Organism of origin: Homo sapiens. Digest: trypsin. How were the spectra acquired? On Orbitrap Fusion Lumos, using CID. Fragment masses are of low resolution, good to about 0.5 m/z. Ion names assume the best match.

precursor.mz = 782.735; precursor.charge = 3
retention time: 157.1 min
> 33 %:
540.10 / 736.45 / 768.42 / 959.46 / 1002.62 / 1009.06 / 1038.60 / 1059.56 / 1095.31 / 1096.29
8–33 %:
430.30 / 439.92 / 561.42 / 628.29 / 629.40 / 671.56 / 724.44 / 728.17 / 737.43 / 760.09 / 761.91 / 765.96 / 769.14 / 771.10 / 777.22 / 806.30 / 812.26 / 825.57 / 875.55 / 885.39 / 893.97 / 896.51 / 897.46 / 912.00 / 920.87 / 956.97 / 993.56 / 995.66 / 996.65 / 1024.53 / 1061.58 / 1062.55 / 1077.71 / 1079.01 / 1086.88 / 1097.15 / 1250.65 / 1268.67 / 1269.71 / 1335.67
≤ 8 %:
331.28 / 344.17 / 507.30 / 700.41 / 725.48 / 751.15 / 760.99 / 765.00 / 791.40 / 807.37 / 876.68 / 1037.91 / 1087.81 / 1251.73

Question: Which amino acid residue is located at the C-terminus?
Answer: R, that is, arginine.

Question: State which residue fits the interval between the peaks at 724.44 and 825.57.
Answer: The gap comes to 101.13. The residue that fits is threonine (T), residue mass 101.05.

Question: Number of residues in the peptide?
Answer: 18 residues in total.

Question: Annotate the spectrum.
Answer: y6 at 736.45, y8^2+ at 540.10, y14^2+ at 812.26, b1 at 331.28, b2 at 430.30, b3 at 561.42, b4 at 724.44, b5 at 825.57, b6 at 896.51, b7 at 995.66, b10 at 1268.67, b11^2+ at 728.17, b12^2+ at 806.30, b15^2+ at 956.97, b16^2+ at 1037.91, b17^2+ at 1086.88, y7-NH3 at 875.55, y8-NH3 at 1061.58, b10-H2O at 1250.65, b17-H2O^2+ at 1077.71, b6 M+1 at 897.46, b10-H2O M+1 at 1251.73

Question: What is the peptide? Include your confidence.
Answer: (tmt)-TVMYTAVGSEWRPFGYPR
Estimated confidence: 99%

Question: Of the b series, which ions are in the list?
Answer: b1, b2, b3, b4, b5, b6, b7, b10, b11, b12, b15, b16 and b17.